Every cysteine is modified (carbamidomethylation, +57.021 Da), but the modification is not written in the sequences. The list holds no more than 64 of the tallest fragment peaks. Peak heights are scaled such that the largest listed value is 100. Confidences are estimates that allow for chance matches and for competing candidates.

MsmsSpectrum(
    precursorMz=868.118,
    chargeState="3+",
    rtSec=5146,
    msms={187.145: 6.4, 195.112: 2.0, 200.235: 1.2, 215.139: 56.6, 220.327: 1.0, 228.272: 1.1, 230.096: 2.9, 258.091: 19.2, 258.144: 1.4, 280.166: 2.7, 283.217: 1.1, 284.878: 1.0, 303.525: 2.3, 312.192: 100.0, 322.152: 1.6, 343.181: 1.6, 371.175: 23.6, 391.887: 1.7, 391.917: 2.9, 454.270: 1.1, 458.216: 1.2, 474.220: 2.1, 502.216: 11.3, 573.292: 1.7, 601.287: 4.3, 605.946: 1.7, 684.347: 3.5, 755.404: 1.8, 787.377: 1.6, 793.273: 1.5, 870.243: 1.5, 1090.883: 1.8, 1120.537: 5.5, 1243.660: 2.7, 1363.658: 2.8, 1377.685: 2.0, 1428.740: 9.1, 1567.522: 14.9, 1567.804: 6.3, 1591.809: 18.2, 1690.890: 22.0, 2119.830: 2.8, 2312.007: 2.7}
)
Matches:
* TLLGSVSSYVVHNAYVPCIMVPPV (high, 90%)
Explained intensity: 79%
Cleavages seen: 6 of 23
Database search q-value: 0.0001
Species: Schistosoma mansoni
Measured neutral mass: 2601.332 Da
Peak identities: 312.192: y3, 215.139: b2, 1243.660: b12, 1428.740: b14, 1591.809: b15, 1690.890: b16, 454.270: b5-18, 187.145: a2, 195.112: internal-PP, 230.096: internal-PC-28, 258.091: internal-PC, 258.144: internal-LGS, 371.175: internal-PCI, 502.216: internal-PCIM, 601.287: internal-PCIMV

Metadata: Species: Schistosoma mansoni. For digestion, trypsin was used.